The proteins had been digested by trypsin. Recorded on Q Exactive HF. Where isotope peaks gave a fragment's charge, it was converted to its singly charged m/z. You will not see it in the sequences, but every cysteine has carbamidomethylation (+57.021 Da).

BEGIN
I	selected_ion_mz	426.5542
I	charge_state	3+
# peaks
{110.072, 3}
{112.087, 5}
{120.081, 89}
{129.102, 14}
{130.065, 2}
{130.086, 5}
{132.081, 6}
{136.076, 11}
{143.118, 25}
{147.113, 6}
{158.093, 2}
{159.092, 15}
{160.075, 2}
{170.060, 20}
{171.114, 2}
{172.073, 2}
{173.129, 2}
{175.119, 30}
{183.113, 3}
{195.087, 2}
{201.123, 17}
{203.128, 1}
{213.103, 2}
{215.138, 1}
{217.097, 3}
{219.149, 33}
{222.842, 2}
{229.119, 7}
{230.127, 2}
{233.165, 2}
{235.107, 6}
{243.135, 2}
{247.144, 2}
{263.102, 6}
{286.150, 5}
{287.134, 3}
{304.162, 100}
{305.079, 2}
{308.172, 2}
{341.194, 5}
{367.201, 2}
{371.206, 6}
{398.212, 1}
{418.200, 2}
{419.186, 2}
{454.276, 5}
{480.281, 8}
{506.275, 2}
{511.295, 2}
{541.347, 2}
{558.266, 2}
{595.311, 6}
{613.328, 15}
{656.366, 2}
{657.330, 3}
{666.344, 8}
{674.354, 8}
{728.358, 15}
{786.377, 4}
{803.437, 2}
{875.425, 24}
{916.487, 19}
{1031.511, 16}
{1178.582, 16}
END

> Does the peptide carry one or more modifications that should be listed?
None.

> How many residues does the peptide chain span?
Residue count: 10.

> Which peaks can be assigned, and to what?
112.09 = imm(R-NH3), 120.08 = imm(F), 158.09 = y1-NH3+, 175.12 = y1+, 201.12 = internal DL-CO, 215.14 = internal LE-CO, 219.15 = a2+, 229.12 = internal DL, 235.11 = internal FD-CO, 243.14 = internal LE, 247.14 = b2+, 263.10 = internal FD, 286.15 = y2-H2O+, 287.13 = y2-NH3+, 304.16 = y2+, 371.21 = internal VRD, 419.19 = y3+, 558.27 = y4-NH3+, 657.33 = y5-NH3+, 674.35 = y5+, 786.38 = y6-NH3+, 916.49 = y7+, 1031.51 = y8+, 1178.58 = y9+

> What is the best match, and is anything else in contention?
VFDLEVRDER, 99%